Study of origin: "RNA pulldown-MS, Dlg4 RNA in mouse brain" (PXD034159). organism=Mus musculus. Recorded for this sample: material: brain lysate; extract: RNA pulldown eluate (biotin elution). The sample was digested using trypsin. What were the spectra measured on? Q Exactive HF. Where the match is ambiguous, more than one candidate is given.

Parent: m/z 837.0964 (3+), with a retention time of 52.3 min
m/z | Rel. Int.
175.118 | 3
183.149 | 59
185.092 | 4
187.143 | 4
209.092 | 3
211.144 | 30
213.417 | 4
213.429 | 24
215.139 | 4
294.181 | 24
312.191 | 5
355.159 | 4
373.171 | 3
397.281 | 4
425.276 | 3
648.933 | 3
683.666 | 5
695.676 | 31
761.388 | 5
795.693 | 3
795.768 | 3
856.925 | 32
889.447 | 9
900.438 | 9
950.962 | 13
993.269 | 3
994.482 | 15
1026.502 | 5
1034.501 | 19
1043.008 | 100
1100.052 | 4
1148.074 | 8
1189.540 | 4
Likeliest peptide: LTPIPSTSPNLQAYHQGNTQVSR
Match confidence: firm
Alternative assignments: none found
Modifications: none; Elemental formula: C108H173N33O36; Calculated monoisotopic mass: 2508.2721 Da; Matched intensity: 80%; Species: Mus musculus; Precursor neutral mass: 2508.267 Da; Order not shown by the fragments: L1-T2, P9-Y14, G17-S22
Marked peaks: [(175.118, "y1"), (183.149, "int. PI-CO"), (185.092, "int. PS"), (187.143, "a2"), (211.144, "int. PI"), (215.139, "b2"), (294.181, "b3-H2O"), (312.191, "b3"), (373.171, "int. PSTS"), (397.281, "a4"), (425.276, "b4"), (761.388, "y7"), (856.925, "y15++"), (889.447, "y8"), (900.438, "y16++"), (950.962, "y17++"), (994.482, "y18++"), (1026.502, "y9"), (1034.501, "y19-NH3++"), (1043.008, "y19++"), (1148.074, "y21++")]